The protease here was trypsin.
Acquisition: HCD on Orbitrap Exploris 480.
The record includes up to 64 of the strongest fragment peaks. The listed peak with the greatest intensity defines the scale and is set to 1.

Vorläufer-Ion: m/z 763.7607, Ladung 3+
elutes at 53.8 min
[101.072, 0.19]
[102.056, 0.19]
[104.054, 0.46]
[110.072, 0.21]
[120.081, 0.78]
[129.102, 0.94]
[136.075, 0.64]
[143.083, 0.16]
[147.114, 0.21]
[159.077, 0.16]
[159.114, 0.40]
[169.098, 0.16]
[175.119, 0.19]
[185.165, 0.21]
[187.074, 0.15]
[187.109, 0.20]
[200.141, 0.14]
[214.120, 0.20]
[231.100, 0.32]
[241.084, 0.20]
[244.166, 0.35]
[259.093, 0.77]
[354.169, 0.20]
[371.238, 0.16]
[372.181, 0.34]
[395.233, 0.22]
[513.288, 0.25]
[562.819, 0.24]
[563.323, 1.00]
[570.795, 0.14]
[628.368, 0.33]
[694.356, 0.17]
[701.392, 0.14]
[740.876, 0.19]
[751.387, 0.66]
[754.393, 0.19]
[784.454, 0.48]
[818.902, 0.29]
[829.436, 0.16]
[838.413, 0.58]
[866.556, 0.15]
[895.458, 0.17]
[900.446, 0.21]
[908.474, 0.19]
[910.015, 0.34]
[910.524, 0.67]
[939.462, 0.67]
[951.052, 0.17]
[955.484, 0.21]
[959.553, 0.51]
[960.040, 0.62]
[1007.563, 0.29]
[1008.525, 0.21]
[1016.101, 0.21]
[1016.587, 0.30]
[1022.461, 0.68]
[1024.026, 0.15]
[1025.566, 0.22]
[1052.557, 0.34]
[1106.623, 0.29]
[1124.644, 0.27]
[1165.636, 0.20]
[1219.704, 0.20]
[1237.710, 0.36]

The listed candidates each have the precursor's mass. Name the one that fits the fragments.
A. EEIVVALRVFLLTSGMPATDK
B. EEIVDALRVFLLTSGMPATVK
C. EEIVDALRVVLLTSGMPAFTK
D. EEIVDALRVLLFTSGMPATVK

(C)

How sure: 0.99
Assignments: 147.114 [y1 +K], 395.233 [y3 +FT], 563.323 [y5 +PA], 694.356 [y6 +M], 751.387 [y7 +G], 838.413 [y8 +S], 939.462 [y9 +T], 1052.557 [y10 +L], 1165.636 [y11 +L], 910.015 [y17++], 959.553 [y18++ +V], 1016.101 [y19++ +I], 259.093 [b2 +EE], 372.181 [b3 +I], 1025.566 [b9], 513.288 [b9++], 1124.644 [b10 +V], 562.819 [b10++], 1237.710 [b11 +L], 129.102 [y1-H2O], 951.052 [y18-NH3++], 241.084 [b2-H2O], 354.169 [b3-H2O], 908.474 [b8-H2O], 1007.563 [b9-H2O], 1008.525 [b9-NH3], 1106.623 [b10-H2O], 1219.704 [b11-H2O], 102.056 [a1], 231.100 [a2], 159.077 [internal-DA-CO], 169.098 [internal-PA], 187.074 [internal-DA], 104.054 [imm. M], 120.081 [imm. F], 910.524 [y17++ isotope]